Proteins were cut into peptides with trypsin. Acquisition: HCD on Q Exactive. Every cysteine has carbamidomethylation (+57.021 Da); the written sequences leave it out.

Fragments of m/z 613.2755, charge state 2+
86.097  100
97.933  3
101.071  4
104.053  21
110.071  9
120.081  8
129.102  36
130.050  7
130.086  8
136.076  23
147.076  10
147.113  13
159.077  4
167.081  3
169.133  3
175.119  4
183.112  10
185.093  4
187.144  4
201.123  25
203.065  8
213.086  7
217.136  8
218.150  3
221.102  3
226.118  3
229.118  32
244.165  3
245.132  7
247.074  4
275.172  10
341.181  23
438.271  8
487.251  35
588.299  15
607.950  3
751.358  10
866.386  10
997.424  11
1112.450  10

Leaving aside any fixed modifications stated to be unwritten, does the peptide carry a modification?
No.

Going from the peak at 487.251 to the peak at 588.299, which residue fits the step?
For a gap of 101.048, the match is threonine (T), with residue mass 101.048.

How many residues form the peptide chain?
Length: 10 residues.

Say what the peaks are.
147.076: y1 | 275.172: y2 | 487.251: y4 | 588.299: y5 | 751.358: y6 | 866.386: y7 | 997.424: y8 | 1112.450: y9 | 229.118: b2 | 130.050: y1-NH3 | 201.123: a2 | 185.093: int(PD-CO) | 213.086: int(PD) | 247.074: int(DM) | 341.181: int(PDK) | 86.097: imm L/I | 101.071: imm Q | 104.053: imm M | 136.076: imm Y

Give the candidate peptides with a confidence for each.
IDMDYTPDKQ
Chance of being right: 0.99
Lower-ranked matches: none in contention